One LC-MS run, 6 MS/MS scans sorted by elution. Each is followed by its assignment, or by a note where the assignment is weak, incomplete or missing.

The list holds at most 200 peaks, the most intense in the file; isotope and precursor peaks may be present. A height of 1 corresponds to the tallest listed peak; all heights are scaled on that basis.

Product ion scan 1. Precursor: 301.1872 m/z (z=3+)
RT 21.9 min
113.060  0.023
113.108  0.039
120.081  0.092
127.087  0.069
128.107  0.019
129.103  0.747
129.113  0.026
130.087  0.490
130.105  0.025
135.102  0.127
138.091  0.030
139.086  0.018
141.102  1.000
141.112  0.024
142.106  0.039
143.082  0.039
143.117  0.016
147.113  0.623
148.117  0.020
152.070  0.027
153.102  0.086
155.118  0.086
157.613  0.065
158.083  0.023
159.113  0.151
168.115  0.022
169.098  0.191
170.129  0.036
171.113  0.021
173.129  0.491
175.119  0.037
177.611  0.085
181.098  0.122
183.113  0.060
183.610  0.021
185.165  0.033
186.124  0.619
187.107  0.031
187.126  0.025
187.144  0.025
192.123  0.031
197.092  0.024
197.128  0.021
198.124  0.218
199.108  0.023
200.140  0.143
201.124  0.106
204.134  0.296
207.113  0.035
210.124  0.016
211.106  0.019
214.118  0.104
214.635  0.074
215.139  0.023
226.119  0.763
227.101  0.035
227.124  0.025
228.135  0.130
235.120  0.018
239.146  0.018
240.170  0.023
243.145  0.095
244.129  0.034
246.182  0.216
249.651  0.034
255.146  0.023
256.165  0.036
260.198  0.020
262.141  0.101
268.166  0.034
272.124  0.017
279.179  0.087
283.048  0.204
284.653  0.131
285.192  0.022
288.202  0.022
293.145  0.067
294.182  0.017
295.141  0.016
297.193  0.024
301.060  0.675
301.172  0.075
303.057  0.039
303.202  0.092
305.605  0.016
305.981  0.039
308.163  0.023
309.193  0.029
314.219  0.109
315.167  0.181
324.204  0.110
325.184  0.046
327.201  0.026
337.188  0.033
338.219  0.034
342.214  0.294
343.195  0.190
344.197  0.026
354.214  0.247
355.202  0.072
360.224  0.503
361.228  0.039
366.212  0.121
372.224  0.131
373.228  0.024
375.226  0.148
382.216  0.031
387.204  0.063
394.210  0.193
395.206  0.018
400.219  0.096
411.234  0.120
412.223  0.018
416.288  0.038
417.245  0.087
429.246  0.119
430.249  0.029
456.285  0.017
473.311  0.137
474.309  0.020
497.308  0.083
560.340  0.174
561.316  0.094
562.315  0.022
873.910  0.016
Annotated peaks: 129.103 -> y1-H2O | 130.087 -> y1-NH3 | 130.105 -> y1-H2O 13C | 147.113 -> y1 | 148.117 -> y1 13C | 186.124 -> b1 | 187.126 -> b1 13C | 226.119 -> b2-NH3 | 227.124 -> b2-NH3 13C | 243.145 -> b2 | 244.129 -> internal GVS | 246.182 -> y2 | 314.219 -> a3 | 315.167 -> internal SIN | 324.204 -> b3-H2O | 325.184 -> b3-NH3 | 327.201 -> internal INV | 342.214 -> b3 | 343.195 -> y3-NH3 | 344.197 -> y3-NH3 13C | 360.224 -> y3 | 361.228 -> y3 13C | 411.234 -> b4-H2O | 412.223 -> b4-NH3 | 429.246 -> b4 | 430.249 -> b4 13C | 456.285 -> y4-NH3 | 473.311 -> y4 | 560.340 -> y5
Rank 1: (cam)-KGVSINVK (uncertain); K(cam)GVSINVK (outside chance)

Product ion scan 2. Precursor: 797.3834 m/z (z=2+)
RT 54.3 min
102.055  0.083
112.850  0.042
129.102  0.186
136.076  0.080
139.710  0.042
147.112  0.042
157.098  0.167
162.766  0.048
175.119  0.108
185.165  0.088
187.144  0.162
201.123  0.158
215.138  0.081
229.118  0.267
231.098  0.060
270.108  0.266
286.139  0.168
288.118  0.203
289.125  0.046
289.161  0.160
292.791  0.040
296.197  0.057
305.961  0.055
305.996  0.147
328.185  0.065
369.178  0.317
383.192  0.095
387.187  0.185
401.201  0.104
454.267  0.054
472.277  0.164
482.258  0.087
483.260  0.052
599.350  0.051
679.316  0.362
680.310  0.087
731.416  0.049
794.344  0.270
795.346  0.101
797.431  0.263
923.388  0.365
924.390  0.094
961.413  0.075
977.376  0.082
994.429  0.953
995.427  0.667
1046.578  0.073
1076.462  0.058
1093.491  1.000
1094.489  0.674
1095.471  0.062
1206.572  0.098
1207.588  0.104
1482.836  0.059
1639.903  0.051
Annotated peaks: 102.055 -> imm E | 129.102 -> a2 | 157.098 -> b2 | 175.119 -> y1 | 187.144 -> internal TI-CO | 215.138 -> internal TI | 231.098 -> internal ET | 270.108 -> internal GET-H2O | 286.139 -> b3 | 288.118 -> internal GET | 289.125 -> internal GET 13C | 289.161 -> y2 | 369.178 -> b4-H2O | 387.187 -> b4 | 401.201 -> internal GETI | 482.258 -> b5-H2O | 483.260 -> b5-H2O 13C | 599.350 -> b6 | 679.316 -> y5 | 794.344 -> y6 | 795.346 -> y6 13C | 923.388 -> y7 | 924.390 -> y7 13C | 977.376 -> y8-NH3 | 994.429 -> y8 | 995.427 -> y8 13C | 1076.462 -> y9-NH3 | 1093.491 -> y9 | 1094.489 -> y9 13C | 1206.572 -> y10
Rank 1: VGETIVAEDFNENR picked at isotope +1 (secure)

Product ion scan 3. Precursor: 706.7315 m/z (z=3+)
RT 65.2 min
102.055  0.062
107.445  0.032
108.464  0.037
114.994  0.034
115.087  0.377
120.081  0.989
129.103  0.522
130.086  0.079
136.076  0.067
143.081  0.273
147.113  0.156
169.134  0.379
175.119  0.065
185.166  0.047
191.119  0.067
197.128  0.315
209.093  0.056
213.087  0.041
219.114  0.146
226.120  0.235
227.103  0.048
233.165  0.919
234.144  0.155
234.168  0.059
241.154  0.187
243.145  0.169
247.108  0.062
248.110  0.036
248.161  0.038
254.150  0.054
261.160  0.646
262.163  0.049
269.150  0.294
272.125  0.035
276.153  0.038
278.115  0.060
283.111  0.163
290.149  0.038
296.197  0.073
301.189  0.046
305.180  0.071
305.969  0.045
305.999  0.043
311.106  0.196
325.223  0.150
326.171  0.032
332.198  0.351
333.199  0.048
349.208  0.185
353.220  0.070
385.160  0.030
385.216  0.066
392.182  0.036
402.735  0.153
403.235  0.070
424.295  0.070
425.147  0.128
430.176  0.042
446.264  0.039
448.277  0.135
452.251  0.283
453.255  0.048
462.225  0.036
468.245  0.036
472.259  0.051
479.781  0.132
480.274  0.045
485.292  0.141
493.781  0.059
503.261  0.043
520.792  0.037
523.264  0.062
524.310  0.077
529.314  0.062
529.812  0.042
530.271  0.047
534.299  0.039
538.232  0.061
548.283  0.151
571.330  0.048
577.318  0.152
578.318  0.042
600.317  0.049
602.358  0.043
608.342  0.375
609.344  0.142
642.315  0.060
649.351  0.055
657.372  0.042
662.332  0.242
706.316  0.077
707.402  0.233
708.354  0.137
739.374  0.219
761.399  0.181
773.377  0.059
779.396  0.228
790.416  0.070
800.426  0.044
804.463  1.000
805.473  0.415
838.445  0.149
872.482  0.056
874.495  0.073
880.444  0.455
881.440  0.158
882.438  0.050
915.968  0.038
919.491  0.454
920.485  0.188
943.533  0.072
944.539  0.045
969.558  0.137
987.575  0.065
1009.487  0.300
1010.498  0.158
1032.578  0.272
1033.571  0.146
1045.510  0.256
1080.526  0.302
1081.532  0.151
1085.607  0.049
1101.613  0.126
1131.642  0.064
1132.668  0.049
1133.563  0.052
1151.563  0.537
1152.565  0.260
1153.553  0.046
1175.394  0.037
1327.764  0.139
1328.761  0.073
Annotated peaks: 115.087 -> a2 | 120.081 -> imm F | 129.103 -> y1-H2O | 130.086 -> y1-NH3 | 136.076 -> imm Y | 143.081 -> b2 | 147.113 -> y1 | 234.144 -> y2 | 254.150 -> internal PVG | 296.197 -> internal PVV | 305.180 -> y3 | 325.223 -> internal KPV | 326.171 -> internal LDP | 353.220 -> internal PVGV | 385.216 -> b4 | 402.735 -> y8++ | 403.235 -> internal VGVF | 424.295 -> internal KPVV | 452.251 -> y4 | 453.255 -> y4 13C | 493.781 -> b9++ | 503.261 -> internal YNKP | 524.310 -> internal PVVLD | 530.271 -> b5-H2O | 534.299 -> y5-NH3 | 548.283 -> b5 | 608.342 -> y6 | 609.344 -> y6 13C | 657.372 -> b12++ | 662.332 -> b6 | 790.416 -> b7 | 804.463 -> y8 | 805.473 -> y8 13C | 919.491 -> y9 | 1032.578 -> y10 | 1085.607 -> b10 | 1131.642 -> y11 | 1327.764 -> y13 | 1328.761 -> y13 13C
Rank 1: AANKYNKPVVLDPVGVFASK picked at isotope +1 (secure)

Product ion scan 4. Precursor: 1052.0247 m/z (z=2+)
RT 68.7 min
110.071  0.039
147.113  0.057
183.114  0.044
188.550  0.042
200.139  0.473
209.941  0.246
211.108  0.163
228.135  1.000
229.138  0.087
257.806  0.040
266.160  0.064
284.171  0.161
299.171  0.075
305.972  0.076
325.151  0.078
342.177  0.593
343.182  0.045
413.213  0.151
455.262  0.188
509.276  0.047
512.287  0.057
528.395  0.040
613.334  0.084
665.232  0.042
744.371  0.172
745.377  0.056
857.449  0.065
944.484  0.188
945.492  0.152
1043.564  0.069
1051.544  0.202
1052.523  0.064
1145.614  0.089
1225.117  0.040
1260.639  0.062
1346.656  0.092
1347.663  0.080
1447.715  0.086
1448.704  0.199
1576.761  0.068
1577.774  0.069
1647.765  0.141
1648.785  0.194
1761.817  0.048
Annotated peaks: 110.071 -> imm H | 147.113 -> y1 | 200.139 -> a2 | 211.108 -> b2-NH3 | 228.135 -> b2 | 229.138 -> b2 13C | 266.160 -> y2-H2O | 284.171 -> y2 | 299.171 -> internal NIA | 325.151 -> b3-NH3 | 342.177 -> b3 | 343.182 -> b3 13C | 413.213 -> y3 | 455.262 -> b4 | 509.276 -> b5-NH3 | 512.287 -> y4 | 613.334 -> y5 | 744.371 -> y6 | 745.377 -> y6 13C | 857.449 -> y7 | 944.484 -> y8 | 945.492 -> y8 13C | 1043.564 -> y9 | 1346.656 -> y12 | 1347.663 -> y12 13C | 1447.715 -> y13 | 1576.761 -> y14 | 1577.774 -> y14 13C | 1647.765 -> y15
Rank 1: NLNIAETSDTVSIMTVEHK picked at isotope +1 (secure)

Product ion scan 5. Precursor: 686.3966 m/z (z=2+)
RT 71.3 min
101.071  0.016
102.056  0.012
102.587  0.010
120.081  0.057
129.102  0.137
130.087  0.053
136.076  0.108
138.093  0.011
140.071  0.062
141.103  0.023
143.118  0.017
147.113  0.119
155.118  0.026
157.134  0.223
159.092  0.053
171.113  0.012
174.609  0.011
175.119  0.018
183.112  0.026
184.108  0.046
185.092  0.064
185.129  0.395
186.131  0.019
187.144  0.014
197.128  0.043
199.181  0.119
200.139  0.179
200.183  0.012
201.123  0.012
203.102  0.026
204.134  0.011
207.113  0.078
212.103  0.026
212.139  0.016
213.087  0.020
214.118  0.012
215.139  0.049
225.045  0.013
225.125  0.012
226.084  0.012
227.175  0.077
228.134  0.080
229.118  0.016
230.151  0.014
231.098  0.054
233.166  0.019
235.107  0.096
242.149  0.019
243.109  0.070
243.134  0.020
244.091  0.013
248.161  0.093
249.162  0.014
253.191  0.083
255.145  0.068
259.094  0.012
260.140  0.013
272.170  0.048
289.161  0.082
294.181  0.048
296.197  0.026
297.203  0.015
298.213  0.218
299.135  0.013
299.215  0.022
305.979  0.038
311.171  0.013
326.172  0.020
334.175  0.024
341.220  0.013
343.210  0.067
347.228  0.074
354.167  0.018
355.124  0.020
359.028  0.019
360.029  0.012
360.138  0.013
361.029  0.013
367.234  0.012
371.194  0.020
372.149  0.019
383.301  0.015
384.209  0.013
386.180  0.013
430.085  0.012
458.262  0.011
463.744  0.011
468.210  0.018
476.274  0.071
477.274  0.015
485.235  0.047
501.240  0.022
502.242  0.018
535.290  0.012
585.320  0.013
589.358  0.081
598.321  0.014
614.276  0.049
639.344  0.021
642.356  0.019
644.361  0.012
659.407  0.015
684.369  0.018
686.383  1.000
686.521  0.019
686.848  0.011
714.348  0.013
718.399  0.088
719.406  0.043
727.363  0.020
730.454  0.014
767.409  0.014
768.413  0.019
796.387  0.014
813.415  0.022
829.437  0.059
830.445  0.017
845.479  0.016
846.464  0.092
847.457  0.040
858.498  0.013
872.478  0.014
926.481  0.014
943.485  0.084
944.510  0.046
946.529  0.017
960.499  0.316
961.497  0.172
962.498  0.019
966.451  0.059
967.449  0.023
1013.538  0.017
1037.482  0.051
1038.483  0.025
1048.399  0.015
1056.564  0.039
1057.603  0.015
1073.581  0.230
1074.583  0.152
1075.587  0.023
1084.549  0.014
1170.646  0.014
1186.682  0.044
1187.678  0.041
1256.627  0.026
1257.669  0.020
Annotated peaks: 101.071 -> imm Q | 102.056 -> imm E | 129.102 -> y1-H2O | 130.087 -> y1-NH3 | 147.113 -> y1 | 157.134 -> a2 | 183.112 -> internal VT-H2O | 185.129 -> b2 | 186.131 -> b2 13C | 199.181 -> internal IL-CO | 200.139 -> internal LN-CO | 200.183 -> internal IL-CO 13C | 201.123 -> internal VT | 215.139 -> internal EL-CO | 225.125 -> internal EL-H2O | 227.175 -> internal IL | 228.134 -> internal LN | 229.118 -> internal EV | 230.151 -> y2-H2O | 243.109 -> internal NQ | 243.134 -> internal EL | 248.161 -> y2 | 249.162 -> y2 13C | 298.213 -> b3 | 299.215 -> b3 13C | 341.220 -> internal ILN | 347.228 -> y3 | 371.194 -> internal QEL | 372.149 -> internal NQE | 458.262 -> y4-H2O | 476.274 -> y4 | 477.274 -> y4 13C | 485.235 -> internal LNQE | 585.320 -> y10-NH3++ | 589.358 -> y5 | 718.399 -> y6 | 719.406 -> y6 13C | 829.437 -> y7-NH3 | 830.445 -> y7-NH3 13C | 846.464 -> y7 | 943.485 -> y8-NH3 | 960.499 -> y8 | 961.497 -> y8 13C | 962.498 -> y8 13C2 | 1056.564 -> y9-NH3 | 1073.581 -> y9 | 1074.583 -> y9 13C | 1075.587 -> y9 13C2 | 1186.682 -> y10 | 1187.678 -> y10 13C
Rank 1: LAILNQELEVTK picked at isotope +1 (secure)

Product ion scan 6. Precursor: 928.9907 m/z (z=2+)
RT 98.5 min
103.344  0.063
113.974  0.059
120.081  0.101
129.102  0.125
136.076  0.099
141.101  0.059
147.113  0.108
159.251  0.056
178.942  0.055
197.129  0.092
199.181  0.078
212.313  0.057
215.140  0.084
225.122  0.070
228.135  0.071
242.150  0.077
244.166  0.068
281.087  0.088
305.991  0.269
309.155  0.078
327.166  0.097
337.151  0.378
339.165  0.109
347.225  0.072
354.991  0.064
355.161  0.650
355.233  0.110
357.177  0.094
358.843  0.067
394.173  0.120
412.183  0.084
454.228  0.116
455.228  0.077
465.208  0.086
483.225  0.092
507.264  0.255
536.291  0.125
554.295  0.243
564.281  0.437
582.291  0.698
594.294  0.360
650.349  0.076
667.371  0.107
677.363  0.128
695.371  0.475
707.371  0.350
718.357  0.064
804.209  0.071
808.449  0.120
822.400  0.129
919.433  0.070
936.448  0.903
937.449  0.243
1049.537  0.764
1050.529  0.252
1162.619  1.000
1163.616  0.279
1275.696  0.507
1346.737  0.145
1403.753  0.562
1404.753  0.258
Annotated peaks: 129.102 -> y1-H2O | 147.113 -> y1 | 228.135 -> internal IN | 242.150 -> internal GAI | 327.166 -> a4 | 337.151 -> b4-H2O | 347.225 -> y3 | 355.161 -> b4 | 355.233 -> internal GAIL | 454.228 -> b5 | 507.264 -> y4 | 554.295 -> a7 | 564.281 -> b7-H2O | 582.291 -> b7 | 594.294 -> y5 | 677.363 -> b8-H2O | 695.371 -> b8 | 707.371 -> y6 | 808.449 -> b9 | 822.400 -> y7 | 919.433 -> y8-NH3 | 936.448 -> y8 | 937.449 -> y8 13C | 1049.537 -> y9 | 1162.619 -> y10 | 1163.616 -> y10 13C | 1275.696 -> y11 | 1346.737 -> y12 | 1403.753 -> y13 | 1404.753 -> y13 13C
Rank 1: D(-h2o)GSLVGAILINDLSC(cam)TVK (favoured); DGS(-h2o)LVGAILINDLSC(cam)TVK (outside chance)

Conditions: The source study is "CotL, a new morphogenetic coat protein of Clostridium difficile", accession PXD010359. Source species: Clostridioides difficile 630. The study characterises CotL, a spore coat protein of Clostridioides difficile needed for assembly of the spore coat and exosporium. Shotgun proteomics of purified spores was used to identify spore proteins. Only one run, from strain 630 spores, is deposited here. Sample details: strain: 630; material: spores; extract: total spore proteins, urea 8 M. Proteolysis: trypsin. The measurements used Q Exactive HF as the mass spectrometer and HCD for fragmentation.